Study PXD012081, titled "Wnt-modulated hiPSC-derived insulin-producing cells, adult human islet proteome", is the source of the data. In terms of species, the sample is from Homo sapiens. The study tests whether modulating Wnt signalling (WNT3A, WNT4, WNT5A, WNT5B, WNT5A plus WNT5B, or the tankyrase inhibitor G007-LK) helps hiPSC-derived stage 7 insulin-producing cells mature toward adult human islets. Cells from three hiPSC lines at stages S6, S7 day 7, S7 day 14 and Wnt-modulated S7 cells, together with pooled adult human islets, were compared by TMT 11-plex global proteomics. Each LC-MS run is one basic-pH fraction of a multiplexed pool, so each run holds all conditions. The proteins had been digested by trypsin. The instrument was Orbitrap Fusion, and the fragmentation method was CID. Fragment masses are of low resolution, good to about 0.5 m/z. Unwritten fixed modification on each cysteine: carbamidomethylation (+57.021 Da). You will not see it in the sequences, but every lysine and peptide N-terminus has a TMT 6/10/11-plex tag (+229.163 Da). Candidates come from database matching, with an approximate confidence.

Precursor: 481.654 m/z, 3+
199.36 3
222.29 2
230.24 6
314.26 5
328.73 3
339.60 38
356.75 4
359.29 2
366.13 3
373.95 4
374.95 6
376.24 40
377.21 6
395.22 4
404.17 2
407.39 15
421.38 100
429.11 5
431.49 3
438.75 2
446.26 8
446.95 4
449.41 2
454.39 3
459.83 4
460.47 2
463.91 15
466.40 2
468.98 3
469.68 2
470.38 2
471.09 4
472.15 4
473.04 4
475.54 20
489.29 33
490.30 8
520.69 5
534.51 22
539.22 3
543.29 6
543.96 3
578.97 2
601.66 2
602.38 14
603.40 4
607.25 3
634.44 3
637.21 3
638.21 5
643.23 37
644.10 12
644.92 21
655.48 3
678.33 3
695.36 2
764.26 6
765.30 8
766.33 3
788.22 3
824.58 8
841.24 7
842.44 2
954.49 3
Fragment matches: 376.24 y1, 489.29 y2, 602.38 y3, 421.38 b6^2+, 954.49 b7, 534.51 b8^2+, 475.54 prec-H2O^3+, 377.21 y1 13C, 490.30 y2 13C, 603.40 y3 13C
Candidate peptides: {"LGRGVELIK": "low", "RGLVGEIIK": "very low"}